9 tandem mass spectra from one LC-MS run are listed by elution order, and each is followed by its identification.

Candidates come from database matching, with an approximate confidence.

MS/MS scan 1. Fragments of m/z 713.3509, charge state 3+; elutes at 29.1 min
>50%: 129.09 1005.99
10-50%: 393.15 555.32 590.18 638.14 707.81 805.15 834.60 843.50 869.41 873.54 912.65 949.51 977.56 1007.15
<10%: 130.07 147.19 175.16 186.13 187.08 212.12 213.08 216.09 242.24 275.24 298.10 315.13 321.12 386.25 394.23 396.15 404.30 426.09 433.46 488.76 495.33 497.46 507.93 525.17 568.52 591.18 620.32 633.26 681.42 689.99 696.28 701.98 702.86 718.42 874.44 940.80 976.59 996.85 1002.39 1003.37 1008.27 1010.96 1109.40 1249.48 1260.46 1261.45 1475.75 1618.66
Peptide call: KGESQTEIEITREEDFAR [99%]
Formula: C89H144N26O35
Precursor error: +1.0 ppm
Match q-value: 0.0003
Annotation: 175.16 [y1], 186.13 [b2], 298.10 [b3-NH3], 315.13 [b3], 393.15 [y3], 394.23 [y3 M+1], 620.32 [y5-NH3], 633.26 [y10++], 689.99 [y11++], 707.81 [prec-H2O+++], 805.15 [y13++], 869.41 [y14++], 873.54 [b8 or b15++], 912.65 [y15++], 996.85 [y17-H2O++ or y17-NH3++], 1002.39 [b9], 1003.37 [b9 M+1]

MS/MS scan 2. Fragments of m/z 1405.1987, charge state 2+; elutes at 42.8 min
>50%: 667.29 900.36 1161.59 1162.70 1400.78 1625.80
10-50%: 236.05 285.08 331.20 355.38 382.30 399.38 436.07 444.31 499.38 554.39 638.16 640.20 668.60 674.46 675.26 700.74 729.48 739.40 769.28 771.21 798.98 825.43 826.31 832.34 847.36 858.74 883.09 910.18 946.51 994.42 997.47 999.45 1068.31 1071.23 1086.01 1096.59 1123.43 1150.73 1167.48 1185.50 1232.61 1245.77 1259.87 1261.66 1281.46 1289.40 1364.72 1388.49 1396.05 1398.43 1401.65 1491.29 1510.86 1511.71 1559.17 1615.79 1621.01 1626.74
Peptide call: IGNPQPYNDGQPQPAAPAPASAPAPAPSK [90%]
Formula: C124H189N35O40
Precursor error: -0.1 ppm
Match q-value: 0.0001
Annotation: 285.08 [b3], 331.20 [y3], 382.30 [b4], 499.38 [y5], 667.29 [y7], 825.43 [y9], 999.45 [b9], 1150.73 [y24++], 1161.59 [y13], 1162.70 [y13 M+1], 1167.48 [b11-NH3], 1232.61 [y14], 1281.46 [b12], 1396.05 [prec-H2O++], 1400.78 [y16], 1401.65 [y16 M+1], 1510.86 [y17-H2O], 1625.80 [y18], 1626.74 [y18 M+1]

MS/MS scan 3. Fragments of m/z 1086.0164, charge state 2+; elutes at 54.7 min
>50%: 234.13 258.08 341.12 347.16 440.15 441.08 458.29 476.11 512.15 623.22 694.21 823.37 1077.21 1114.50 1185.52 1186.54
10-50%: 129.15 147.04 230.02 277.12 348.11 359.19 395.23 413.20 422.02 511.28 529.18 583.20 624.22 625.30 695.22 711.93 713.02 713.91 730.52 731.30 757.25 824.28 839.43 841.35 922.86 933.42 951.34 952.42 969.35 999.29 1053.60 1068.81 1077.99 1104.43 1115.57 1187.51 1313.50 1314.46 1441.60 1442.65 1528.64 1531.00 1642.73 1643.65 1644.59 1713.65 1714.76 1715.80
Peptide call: QETVANSQQAYQEAFEISK [99%]
Formula: C93H143N25O35
Precursor error: +0.2 ppm
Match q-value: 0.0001
Annotation: 147.04 [y1], 230.02 [a2], 234.13 [y2], 258.08 [b2], 341.12 [b3-H2O], 347.16 [y3], 359.19 [b3], 440.15 [b4-H2O], 441.08 [b4-NH3], 458.29 [b4], 476.11 [y4], 511.28 [b5-H2O], 512.15 [b5-NH3], 529.18 [b5], 623.22 [y5], 624.22 [y5 M+1], 694.21 [y6], 695.22 [y6 M+1], 823.37 [y7], 824.28 [y7 M+1], 841.35 [b8-NH3], 933.42 [y8-H2O], 951.34 [y8], 969.35 [b9-NH3], 1077.21 [prec-H2O++], 1114.50 [y9], 1185.52 [y10], 1313.50 [y11], 1441.60 [y12], 1442.65 [y12 M+1], 1528.64 [y13], 1642.73 [y14], 1713.65 [y15], 1714.76 [y15 M+1]

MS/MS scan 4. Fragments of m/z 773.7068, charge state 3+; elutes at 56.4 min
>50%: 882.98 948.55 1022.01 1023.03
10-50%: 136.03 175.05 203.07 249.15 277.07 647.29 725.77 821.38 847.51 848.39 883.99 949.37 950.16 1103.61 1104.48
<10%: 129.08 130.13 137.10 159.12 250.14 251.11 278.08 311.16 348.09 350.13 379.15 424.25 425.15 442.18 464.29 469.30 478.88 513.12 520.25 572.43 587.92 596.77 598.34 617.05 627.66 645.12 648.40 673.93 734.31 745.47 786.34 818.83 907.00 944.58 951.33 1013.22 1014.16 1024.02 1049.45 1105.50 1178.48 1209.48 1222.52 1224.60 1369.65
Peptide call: IYFMAGSSRQEVESSPFVER [99%]
Formula: C102H155N27O33S
Precursor error: -0.7 ppm
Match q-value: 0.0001
Annotation: 136.03 [imm(Y)], 175.05 [y1], 249.15 [a2], 277.07 [b2], 424.25 [b3], 425.15 [b3 M+1], 647.29 [y5], 648.40 [y5 M+1], 734.31 [y6], 818.83 [y14++], 821.38 [y7], 847.51 [y15++], 882.98 [y16++], 948.55 [y17++], 950.16 [b17-H2O++], 1022.01 [y18++], 1049.45 [y9], 1103.61 [y19++], 1178.48 [y10], 1369.65 [b12]

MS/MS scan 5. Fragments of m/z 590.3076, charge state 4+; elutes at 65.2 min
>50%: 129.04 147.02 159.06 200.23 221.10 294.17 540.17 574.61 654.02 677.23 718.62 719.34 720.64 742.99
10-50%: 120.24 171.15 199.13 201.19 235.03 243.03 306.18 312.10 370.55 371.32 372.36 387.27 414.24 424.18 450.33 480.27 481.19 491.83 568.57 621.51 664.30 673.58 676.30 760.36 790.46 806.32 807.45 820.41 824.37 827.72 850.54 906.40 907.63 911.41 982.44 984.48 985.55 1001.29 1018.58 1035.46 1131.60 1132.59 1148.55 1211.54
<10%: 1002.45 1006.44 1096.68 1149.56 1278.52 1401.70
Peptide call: NIIHGSDSVESANKEIALWFK [99%]
Formula: C106H164N28O33
Precursor error: -0.1 ppm
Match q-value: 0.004
Annotation: 120.24 [imm(F)], 129.04 [y1-H2O], 147.02 [y1], 159.06 [imm(W)], 200.23 [a2], 294.17 [y2], 312.10 [b6++], 480.27 [y3], 654.02 [y11++], 664.30 [y5], 673.58 [y18+++], 718.62 [y12++], 806.32 [b8-H2O], 824.37 [b8], 906.40 [y7], 1035.46 [b10-NH3], 1131.60 [y9-NH3], 1148.55 [y9], 1149.56 [y9 M+1]

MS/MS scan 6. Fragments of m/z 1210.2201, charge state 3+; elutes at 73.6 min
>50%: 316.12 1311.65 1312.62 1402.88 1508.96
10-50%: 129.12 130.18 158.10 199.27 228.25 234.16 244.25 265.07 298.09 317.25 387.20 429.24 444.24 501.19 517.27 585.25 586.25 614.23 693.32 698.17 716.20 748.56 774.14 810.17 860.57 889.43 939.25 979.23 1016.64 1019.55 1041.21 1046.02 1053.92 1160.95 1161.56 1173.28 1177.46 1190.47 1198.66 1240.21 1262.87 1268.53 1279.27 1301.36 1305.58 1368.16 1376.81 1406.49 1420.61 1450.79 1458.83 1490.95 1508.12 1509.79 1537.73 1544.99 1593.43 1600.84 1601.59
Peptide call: SDIINATYEPTEEECEWKVEEEDISGDLKEK [90%]
Formula: C155H238N36O62S
Precursor error: +2.4 ppm
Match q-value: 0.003
Annotation: 129.12 [y1-H2O], 298.09 [b3-H2O], 316.12 [b3], 387.20 [y3-NH3], 429.24 [b4], 517.27 [y4], 586.25 [a6], 614.23 [b6], 810.17 [y14++], 889.43 [y8], 1161.56 [b30+++], 1262.87 [y21++ or y11], 1311.65 [y22++], 1508.12 [y25++], 1600.84 [y27++]

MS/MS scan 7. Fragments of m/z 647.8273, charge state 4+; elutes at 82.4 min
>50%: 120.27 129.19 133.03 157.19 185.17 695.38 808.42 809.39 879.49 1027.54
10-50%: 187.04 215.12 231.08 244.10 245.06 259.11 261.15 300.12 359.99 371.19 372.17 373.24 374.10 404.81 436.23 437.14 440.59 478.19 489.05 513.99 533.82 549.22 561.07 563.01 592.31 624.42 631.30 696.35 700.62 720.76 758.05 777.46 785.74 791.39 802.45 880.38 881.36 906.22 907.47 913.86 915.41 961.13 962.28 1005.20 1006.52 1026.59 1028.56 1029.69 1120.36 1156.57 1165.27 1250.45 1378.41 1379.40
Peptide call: LADVDKDGFLDDEEFALANHLIK [99%]
Formula: C116H178N28O39
Precursor error: -0.2 ppm
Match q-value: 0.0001
Annotation: 157.19 [a2], 185.17 [b2], 187.04 [y3++], 300.12 [b3], 371.19 [a4], 373.24 [y3], 404.81 [y7++], 513.99 [y9++], 592.31 [y15+++], 624.42 [y5], 695.38 [y6], 696.35 [y6 M+1], 700.62 [y12++], 758.05 [y13++], 791.39 [y7-NH3], 802.45 [y21+++], 808.42 [y7], 879.49 [y8], 1026.59 [y9], 1165.27 [b21++]

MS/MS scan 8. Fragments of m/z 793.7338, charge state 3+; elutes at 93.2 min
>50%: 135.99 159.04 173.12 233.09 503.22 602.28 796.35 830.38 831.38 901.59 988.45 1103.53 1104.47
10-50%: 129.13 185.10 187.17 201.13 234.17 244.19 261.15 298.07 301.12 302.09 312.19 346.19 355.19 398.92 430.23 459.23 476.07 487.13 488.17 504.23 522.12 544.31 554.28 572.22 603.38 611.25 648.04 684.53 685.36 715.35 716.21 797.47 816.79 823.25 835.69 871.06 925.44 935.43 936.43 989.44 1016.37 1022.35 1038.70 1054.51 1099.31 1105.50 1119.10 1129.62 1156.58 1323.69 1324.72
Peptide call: M(+15.99)LPTIIADNAGYDSADLVSQLR [99%]
Formula: C102H167N27O36S
Precursor error: +0.3 ppm
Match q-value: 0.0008
Annotation: 135.99 [imm(Y)], 233.09 [a2], 261.15 [b2], 459.23 [b4], 503.22 [y4], 504.23 [y4 M+1], 554.28 [b5-H2O], 572.22 [b5], 602.28 [y5], 603.38 [y5 M+1], 685.36 [b6], 715.35 [y6], 830.38 [y7], 831.38 [y7 M+1], 901.59 [y8], 988.45 [y9], 989.44 [y9 M+1], 1103.53 [y10], 1104.47 [y10 M+1], 1323.69 [y12], 1324.72 [y12 M+1]

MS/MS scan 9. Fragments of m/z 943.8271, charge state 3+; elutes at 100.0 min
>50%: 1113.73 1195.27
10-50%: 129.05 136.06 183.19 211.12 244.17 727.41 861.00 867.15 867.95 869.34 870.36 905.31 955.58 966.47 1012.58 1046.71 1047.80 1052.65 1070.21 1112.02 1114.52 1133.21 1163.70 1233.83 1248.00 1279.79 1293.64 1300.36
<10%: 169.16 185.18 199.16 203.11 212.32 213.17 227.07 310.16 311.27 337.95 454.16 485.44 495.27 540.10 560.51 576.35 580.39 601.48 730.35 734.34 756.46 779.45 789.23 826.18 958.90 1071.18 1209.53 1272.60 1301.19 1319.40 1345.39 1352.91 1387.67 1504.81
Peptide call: ETPLYSDNTANGIALLWAPRPFNLR [90%]
Formula: C129H197N35O37
Precursor error: -0.5 ppm
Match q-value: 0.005
Annotation: 136.06 [imm(Y)], 203.11 [a2], 213.17 [b2-H2O], 310.16 [b3-H2O], 485.44 [y12+++], 576.35 [a5], 727.41 [y12++], 867.15 [y23+++], 869.34 [y15++], 905.31 [y16++], 955.58 [y17++], 966.47 [b18++], 1012.58 [y18++], 1070.21 [y19++], 1113.73 [y20++], 1195.27 [y21++], 1300.36 [y23++], 1319.40 [b24-H2O++]

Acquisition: The sample was sourced from Xenopus laevis. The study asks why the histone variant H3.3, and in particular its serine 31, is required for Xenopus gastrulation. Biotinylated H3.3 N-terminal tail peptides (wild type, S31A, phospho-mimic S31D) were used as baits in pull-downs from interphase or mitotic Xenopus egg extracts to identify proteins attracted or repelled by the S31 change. The protease here was trypsin. Mass spectrometer: Orbitrap Fusion. Fragmentation method: HCD. Fragment masses are of low resolution, good to about 0.5 m/z.